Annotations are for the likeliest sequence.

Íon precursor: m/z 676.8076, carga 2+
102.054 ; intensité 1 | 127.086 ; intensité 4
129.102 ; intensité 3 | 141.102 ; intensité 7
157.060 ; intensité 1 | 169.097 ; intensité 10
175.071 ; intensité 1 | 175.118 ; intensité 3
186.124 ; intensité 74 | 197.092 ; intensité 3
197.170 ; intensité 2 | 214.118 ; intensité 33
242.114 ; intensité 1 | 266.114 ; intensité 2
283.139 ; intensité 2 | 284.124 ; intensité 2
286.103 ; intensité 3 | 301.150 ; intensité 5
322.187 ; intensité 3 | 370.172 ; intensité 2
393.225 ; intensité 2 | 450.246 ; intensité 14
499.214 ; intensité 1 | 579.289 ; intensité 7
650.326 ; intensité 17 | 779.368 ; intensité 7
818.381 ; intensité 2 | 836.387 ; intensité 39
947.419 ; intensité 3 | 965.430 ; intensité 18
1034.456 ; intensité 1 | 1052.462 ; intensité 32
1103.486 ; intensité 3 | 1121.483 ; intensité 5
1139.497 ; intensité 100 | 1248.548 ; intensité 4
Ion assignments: 175.12 y(1) +R | 322.19 y(2) +F | 393.23 y(3) +A | 450.25 y(4) +G | 579.29 y(5) +E | 650.33 y(6) +A | 779.37 y(7) +E | 836.39 y(8) +G | 965.43 y(9) +E | 1052.46 y(10) +S | 1139.50 y(11) +S | 214.12 b(2) +NV | 301.15 b(3) +S | 818.38 y(8)-H2O | 947.42 y(9)-H2O | 1034.46 y(10)-H2O | 1121.48 y(11)-H2O | 197.09 b(2)-NH3 | 283.14 b(3)-H2O | 284.12 b(3)-NH3 | 370.17 b(4)-H2O | 499.21 b(5)-H2O | 186.12 a(2) | 157.06 int(SS-H2O) | 175.07 int(SS) | 102.05 Imm-E
Rank 1: NVSSEGEAEGAFR, probability 0.99
Modifications: none; Precursor mass error: +0.2 ppm; Explained intensity: 91%; Protein's organism: Sordaria macrospora; Measured neutral mass: 1351.601 Da; Residues whose order the peaks leave open: N1-V2

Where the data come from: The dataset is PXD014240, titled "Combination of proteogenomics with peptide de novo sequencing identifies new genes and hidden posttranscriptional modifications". The sample originates from Sordaria macrospora. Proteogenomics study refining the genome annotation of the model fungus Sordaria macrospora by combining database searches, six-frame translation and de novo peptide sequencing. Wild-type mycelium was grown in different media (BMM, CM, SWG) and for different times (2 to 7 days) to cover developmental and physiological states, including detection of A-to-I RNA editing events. Experimental condition: strain: R19027 (wild type); genotype: wild type; genome: PRJNA391581; material: mycelium; time: 7 days; medium: BMM liquid medium; method: trypsin digestion, pH 8. Proteins were cut into peptides with trypsin.